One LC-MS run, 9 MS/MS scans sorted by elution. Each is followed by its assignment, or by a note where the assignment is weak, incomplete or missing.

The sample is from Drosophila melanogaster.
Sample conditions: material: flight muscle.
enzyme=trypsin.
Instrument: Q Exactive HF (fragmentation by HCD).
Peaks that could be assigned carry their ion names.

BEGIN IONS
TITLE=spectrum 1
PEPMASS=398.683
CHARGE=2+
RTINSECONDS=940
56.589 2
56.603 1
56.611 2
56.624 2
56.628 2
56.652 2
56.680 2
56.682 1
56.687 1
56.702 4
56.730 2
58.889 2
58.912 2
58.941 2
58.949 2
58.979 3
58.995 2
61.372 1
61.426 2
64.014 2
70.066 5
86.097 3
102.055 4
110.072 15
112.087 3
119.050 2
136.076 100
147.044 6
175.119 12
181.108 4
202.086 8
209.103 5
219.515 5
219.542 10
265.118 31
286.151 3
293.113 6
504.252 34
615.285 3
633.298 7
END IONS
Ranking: no reliable match

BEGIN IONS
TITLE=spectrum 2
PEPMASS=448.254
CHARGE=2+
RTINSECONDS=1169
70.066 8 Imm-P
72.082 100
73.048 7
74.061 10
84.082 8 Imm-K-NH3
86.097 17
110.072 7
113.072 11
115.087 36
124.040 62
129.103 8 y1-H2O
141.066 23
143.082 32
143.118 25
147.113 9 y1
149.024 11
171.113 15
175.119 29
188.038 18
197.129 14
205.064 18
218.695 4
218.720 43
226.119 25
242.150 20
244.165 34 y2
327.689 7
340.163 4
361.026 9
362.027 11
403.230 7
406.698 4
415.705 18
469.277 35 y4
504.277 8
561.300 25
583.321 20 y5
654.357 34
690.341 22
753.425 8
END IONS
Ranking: {"KPSNQPPK": "low, 50%"}

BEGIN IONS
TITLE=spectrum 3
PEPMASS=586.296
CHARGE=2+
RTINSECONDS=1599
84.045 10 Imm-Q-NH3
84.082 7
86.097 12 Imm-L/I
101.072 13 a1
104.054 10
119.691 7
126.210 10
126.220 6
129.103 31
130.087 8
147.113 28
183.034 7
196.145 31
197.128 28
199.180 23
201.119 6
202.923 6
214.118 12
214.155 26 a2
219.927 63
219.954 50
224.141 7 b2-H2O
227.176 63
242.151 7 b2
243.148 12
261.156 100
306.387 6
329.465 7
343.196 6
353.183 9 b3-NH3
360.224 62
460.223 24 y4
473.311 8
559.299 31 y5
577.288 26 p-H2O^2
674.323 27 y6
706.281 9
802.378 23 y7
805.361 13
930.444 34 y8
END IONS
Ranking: {"QIQQDVGNNR": "high, 95%"}
Calculated monoisotopic mass: 1170.5741 Da; Bonds covered: 5 of 9; Taxon: Drosophila melanogaster

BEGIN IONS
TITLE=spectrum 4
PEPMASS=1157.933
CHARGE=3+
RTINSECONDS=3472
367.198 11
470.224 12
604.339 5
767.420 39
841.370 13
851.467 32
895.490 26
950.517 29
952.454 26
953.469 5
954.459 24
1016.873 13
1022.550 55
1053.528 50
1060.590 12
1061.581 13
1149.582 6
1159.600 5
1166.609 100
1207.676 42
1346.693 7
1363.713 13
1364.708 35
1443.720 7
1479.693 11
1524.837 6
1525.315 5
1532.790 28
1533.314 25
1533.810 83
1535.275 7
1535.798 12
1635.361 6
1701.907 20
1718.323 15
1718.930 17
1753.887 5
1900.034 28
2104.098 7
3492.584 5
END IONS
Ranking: not identified

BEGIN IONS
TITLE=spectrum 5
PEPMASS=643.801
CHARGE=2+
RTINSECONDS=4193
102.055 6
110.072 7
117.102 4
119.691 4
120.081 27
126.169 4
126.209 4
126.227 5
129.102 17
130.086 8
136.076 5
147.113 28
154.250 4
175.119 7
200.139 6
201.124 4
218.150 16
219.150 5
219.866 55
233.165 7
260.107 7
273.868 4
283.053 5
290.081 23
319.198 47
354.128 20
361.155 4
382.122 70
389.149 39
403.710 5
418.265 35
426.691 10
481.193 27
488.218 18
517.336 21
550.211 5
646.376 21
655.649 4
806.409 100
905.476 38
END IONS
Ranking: unassigned

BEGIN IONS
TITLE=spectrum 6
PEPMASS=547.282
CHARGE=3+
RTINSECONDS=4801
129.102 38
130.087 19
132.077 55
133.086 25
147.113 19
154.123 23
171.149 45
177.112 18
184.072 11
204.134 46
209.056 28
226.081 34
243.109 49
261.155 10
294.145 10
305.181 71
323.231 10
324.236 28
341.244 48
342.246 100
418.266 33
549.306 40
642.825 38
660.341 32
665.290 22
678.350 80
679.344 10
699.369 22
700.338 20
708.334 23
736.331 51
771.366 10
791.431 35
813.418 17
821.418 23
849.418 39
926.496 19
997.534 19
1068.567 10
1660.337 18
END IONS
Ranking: no peptide assigned

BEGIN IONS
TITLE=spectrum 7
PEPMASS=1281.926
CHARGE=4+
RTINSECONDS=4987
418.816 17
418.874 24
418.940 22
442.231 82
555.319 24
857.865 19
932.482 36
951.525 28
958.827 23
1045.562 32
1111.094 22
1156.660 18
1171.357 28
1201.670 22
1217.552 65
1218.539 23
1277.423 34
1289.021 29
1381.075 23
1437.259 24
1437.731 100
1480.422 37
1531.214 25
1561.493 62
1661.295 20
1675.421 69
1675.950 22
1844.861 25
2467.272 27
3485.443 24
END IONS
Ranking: no reliable match

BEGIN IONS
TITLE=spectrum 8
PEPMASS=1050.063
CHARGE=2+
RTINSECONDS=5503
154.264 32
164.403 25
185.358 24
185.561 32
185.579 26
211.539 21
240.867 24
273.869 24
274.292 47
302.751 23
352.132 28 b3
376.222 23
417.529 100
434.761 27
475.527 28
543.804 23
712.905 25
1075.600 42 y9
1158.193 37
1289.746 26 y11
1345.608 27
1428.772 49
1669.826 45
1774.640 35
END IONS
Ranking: {"YMGITMLTLTPDILFELK": "low, 60%"}

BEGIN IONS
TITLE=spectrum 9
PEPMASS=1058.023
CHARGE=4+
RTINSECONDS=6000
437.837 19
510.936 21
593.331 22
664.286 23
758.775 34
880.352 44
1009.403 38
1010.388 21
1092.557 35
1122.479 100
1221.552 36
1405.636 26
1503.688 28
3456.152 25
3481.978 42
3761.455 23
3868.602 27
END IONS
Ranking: no peptide assigned